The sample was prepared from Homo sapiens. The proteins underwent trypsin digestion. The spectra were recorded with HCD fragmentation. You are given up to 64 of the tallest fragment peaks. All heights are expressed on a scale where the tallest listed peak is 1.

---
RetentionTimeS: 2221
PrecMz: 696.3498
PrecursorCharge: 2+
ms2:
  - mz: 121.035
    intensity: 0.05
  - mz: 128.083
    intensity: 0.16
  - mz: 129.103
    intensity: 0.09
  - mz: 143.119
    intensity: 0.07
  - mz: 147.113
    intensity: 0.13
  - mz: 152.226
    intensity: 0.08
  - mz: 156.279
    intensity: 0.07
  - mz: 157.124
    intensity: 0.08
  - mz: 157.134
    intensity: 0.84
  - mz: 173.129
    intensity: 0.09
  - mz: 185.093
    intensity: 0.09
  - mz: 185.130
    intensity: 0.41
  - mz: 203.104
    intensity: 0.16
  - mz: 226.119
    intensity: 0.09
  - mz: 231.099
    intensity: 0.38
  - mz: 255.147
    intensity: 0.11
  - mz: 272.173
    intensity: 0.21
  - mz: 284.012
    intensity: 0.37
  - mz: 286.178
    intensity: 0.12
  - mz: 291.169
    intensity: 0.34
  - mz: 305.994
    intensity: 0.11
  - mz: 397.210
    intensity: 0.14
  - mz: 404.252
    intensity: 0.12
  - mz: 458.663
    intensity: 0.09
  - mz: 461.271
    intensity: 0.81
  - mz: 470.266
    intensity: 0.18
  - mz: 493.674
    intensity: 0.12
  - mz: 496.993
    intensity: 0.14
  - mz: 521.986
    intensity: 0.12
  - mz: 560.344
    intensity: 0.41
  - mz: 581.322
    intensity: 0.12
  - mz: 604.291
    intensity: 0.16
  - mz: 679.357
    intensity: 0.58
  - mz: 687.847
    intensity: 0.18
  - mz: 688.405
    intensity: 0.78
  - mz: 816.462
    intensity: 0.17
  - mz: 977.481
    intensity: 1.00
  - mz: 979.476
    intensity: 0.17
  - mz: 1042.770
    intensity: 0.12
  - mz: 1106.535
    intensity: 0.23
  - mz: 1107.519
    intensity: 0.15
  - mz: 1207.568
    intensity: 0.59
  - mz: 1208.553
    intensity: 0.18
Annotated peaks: 977.481 -> y10 | 157.134 -> a2 | 461.271 -> y5 | 688.405 -> y8 | 1207.568 -> y12 | 185.130 -> b2 | 560.344 -> y6 | 231.099 -> TE internal | 291.169 -> y3 | 1106.535 -> y11 | 687.847 -> parent-NH3²⁺ | 604.291 -> y12²⁺ | 203.104 -> TE-CO internal | 397.210 -> b4-H2O | 147.113 -> y1 | 404.252 -> y4 | 286.178 -> b3 | 129.103 -> y1-H2O
Proposed peptide: ALTEC[Carbamidomethyl]Q[Deamidated]GAVGLGSK
Confidence: 99%
Modifications: carbamidomethylation on C5 and deamidation on Q6
Chemical formula: C57H98N16O22S
Calculated monoisotopic mass: 1390.6762 Da
Precursor mass error: +6.3 ppm
Share of listed intensity explained: 65%
From protein: tRNA selenocysteine 1-associated protein 1 (TRNAU1AP, Q9NX07)
Taxon: Homo sapiens
Observed mass: 1390.685 Da
Order not fixed by the main ion series: A1-L2, C5-Q6, G7-A8, G12-S13